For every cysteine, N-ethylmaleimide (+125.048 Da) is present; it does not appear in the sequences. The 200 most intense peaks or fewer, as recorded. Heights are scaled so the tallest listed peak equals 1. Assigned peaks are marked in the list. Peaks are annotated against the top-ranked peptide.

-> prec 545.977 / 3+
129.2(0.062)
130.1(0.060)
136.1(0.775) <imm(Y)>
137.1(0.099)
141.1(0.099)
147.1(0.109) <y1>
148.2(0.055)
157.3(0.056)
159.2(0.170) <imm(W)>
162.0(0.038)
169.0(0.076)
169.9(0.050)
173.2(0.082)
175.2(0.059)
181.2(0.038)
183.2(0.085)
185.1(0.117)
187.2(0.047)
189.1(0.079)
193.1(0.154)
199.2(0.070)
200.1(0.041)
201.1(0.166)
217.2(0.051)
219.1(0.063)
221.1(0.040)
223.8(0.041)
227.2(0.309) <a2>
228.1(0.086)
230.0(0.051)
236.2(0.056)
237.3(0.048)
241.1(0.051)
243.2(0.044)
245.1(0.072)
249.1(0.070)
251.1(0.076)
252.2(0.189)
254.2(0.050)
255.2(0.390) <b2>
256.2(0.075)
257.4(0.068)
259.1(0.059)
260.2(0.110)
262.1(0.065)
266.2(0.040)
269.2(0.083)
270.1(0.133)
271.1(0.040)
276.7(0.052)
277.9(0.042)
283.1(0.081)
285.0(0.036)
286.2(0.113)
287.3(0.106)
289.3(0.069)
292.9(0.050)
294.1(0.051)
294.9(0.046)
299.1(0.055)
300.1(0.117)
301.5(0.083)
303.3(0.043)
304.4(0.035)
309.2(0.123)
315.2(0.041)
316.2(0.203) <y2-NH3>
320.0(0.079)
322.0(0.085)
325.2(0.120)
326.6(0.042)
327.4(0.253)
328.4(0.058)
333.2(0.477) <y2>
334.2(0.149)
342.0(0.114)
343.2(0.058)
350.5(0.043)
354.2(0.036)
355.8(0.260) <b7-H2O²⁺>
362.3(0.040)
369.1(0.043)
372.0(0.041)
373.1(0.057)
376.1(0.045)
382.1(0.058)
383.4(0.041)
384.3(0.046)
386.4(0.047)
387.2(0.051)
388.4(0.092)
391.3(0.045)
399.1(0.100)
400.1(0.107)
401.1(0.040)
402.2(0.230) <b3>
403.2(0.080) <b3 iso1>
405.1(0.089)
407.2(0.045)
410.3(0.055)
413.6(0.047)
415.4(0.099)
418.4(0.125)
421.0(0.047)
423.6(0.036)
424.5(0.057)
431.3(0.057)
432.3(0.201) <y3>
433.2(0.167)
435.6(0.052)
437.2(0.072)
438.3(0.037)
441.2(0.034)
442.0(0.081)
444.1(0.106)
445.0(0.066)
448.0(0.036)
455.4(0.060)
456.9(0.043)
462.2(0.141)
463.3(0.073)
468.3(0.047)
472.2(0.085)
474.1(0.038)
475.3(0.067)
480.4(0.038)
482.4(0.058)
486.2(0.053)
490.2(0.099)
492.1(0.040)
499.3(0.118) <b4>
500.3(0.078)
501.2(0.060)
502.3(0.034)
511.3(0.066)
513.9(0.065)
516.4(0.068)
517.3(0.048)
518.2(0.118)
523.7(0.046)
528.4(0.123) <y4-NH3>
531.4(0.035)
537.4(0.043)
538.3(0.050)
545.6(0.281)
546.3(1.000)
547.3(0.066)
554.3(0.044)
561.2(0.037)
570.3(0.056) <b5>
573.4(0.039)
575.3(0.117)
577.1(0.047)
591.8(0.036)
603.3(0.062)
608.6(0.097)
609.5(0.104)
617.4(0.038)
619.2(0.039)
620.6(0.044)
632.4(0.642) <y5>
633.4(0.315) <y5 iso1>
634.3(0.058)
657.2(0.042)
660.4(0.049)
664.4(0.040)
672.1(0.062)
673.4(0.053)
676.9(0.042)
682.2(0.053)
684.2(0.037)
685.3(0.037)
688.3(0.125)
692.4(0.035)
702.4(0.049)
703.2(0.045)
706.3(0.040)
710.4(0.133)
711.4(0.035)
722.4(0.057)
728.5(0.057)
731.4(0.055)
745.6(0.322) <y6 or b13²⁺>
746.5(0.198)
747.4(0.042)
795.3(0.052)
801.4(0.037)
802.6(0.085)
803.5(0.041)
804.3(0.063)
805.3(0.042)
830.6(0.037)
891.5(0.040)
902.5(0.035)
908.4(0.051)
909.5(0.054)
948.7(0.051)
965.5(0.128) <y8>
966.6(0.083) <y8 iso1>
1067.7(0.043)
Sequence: [+42.0106]-VLFPATGYLSIVWK
P(correct): 0.85
Other possibilities: none of these 0.15
Modified residues: acetylation on the N-terminus
Elemental formula: C82H122N16O19
Monoisotopic mass: 1634.9072 Da
Intensity explained: 28%
Organism: Homo sapiens
Residues the ladder does not order: V1-L2, G7-L9, S10-I11

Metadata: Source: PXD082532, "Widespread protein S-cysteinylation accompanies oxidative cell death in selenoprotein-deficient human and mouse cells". The study covers Homo sapiens and Mus musculus. In situ TCA precipitation, lysis with NEM thiol blocking, acetone re-precipitation, in-gel trypsin digestion; C18 nanoLC 130-min gradient, Orbitrap Fusion Lumos with FAIMS (-40/-55/-70 V), DDA with HCD and ion-trap MS2. Sample details: extract: in-gel tryptic digest. Proteolysis was carried out with trypsin. MS instrument: Orbitrap Fusion Lumos | fragmentation: HCD. MS2 resolution: low (0.5 m/z tolerance).